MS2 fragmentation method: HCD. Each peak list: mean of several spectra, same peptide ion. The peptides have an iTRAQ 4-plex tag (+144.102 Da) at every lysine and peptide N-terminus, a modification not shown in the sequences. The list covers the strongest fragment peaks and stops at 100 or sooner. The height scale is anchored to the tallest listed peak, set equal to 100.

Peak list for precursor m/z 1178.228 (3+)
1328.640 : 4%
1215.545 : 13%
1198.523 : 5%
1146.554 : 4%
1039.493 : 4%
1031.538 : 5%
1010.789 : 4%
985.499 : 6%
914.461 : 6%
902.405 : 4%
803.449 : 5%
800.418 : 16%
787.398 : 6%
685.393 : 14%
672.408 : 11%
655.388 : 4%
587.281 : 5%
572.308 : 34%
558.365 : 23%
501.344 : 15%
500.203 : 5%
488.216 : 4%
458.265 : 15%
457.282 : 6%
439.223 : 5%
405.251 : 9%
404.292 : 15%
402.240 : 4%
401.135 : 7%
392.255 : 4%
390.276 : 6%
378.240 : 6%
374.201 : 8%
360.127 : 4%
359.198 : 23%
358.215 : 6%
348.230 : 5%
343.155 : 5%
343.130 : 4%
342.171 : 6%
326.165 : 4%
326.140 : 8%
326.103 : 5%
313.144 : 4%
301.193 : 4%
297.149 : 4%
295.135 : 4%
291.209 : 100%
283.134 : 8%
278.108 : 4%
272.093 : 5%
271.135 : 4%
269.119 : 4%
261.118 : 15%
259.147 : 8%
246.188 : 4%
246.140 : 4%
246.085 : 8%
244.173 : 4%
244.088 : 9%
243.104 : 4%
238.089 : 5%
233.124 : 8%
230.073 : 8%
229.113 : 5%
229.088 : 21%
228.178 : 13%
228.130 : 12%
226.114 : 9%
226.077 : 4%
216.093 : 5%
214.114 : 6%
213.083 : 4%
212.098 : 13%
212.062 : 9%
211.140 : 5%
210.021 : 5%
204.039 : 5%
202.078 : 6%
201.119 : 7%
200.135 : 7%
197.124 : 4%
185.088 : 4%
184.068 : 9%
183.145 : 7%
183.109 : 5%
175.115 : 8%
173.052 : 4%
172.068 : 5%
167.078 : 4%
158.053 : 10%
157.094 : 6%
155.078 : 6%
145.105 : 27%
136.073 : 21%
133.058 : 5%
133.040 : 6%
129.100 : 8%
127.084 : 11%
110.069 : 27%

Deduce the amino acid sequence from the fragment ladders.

The precursor appears at m/z 1178.228 with charge 3+; its neutral mass is 3531.662 Da.

y series, reading in from the C-terminus, initial value water plus a proton (19.018):
y1 291.209: +272.191 = K(+144.10)
y2 404.292: +113.083 = L/I
y3 501.344: +97.052 = P
y4 558.365: +57.021 = G
y5 672.408: +114.043 = N
y6 803.449: +131.041 = M
y8 1031.538: +228.089 = a mass that would fit M + P, or N + N
y9 1146.554: +115.016 = D
Interval from the last y ion to the full peptide (MH+): 2386.12 = a stretch of undetermined residues

b series | from N-terminus | start H+ (1.007):
b1 244.173: +243.166 = V with the terminal +144.10
b2 359.198: +115.025 = D
b3 458.265: +99.067 = V
b4 572.308: +114.043 = N
b5 685.393: +113.085 = L/I
b6 800.418: +115.025 = D
b7 914.461: +114.043 = N
b8 985.499: +71.038 = A
b10 1215.545: +230.046 = maybe D + D
b11 1328.640: +113.095 = L/I

Between the cleavages of b 1328.640 and y 1146.554, by the precursor mass: 1058.48 = a stretch of undetermined residues

So far the sequence reads VDVNLDNA[230.046]L[1058.48]D[228.089]MNGPLK, with masses in place of the unread parts. L stands for leucine or isoleucine, which have the same mass.

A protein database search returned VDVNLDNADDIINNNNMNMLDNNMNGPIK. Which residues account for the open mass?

230.046 Da is DD, whose residues add up to 230.054.
1058.48 Da is INNNNMNML, whose residues add up to 1058.464.
228.089 Da is NN, whose residues add up to 228.086.
The peptide's calculated mass is 3531.664 Da.

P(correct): 99%
Peak identities: 291.209 y1+, 572.308 b4+, 145.105 cleaved tag, 558.365 y4+, 359.198 b2+, 800.418 b6+, 501.344 y3+, 458.265 b3+, 404.292 y2+, 685.393 b5+, 1215.545 b10+, 672.408 y5+, 342.171 internal-INN, 914.461 b7+, 985.499 b8+, 343.155 internal-NLD, 1198.523 b10-NH3+, 1031.538 y8+, 803.449 y6+, 343.130 internal-NNN, 1328.640 b11+, 244.173 b1+, 269.119 internal-NGP, 1146.554 y9+, 360.127 internal-NNM, 655.388 y5-NH3+